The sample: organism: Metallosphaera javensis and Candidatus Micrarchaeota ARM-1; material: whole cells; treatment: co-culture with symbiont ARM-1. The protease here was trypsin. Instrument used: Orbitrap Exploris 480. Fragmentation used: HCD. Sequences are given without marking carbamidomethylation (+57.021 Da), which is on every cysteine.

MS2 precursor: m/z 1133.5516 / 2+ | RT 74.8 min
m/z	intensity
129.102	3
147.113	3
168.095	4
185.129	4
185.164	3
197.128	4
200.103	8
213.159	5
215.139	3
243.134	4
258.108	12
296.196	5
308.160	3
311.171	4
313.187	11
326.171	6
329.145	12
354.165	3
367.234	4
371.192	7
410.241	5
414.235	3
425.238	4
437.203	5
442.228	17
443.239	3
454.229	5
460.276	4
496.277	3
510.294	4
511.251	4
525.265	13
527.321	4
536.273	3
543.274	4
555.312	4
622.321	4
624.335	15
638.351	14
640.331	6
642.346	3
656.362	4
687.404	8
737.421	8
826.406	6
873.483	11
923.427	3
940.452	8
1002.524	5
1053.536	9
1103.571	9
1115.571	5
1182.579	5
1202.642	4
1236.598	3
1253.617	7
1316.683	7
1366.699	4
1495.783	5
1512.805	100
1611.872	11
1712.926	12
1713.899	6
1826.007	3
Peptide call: GM(ox)NEVSETYIVYGVYDIVAK [0.60]
Fragment annotation:
129.102	y_1-H2O
147.113	y_1
527.321	y_5-H2O